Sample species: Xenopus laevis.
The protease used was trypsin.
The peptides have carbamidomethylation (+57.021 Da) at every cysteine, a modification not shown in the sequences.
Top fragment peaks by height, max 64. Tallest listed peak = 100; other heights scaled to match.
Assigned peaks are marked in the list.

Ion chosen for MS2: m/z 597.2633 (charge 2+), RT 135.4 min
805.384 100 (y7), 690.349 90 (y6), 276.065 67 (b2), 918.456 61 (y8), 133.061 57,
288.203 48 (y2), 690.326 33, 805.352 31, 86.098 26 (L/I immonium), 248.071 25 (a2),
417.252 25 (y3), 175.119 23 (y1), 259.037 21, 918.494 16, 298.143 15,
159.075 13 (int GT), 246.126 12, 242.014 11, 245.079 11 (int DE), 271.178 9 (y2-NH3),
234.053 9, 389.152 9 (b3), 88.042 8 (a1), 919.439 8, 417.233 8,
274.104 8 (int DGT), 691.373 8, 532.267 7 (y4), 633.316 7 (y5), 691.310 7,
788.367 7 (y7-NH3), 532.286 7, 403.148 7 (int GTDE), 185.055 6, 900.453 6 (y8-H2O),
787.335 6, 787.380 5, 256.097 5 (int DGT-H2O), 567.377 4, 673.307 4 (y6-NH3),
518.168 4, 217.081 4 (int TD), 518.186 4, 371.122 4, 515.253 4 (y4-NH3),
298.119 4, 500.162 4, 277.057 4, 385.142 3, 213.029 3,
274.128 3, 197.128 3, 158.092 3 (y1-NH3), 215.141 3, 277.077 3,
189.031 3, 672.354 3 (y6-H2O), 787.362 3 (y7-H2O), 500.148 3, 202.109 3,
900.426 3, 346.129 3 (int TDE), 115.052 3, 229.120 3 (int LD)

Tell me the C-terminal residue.
That is arginine (R).

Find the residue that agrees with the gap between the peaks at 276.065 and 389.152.
The two peaks differ by 113.087; this matches leucine or isoleucine (L/I), residue mass 113.084.

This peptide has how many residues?
It has 10 residues.

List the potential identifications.
* DCLDGTDEIR | high, 99%

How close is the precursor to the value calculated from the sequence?
Compared with the calculated m/z (597.2588), the error amounts to +7.6 ppm.

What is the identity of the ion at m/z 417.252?
What appears at m/z 417.252 is y3, namely the last 3 residues (EIR), charge 1+.

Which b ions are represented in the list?
b2 and b3.

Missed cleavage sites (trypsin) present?
Count: 0.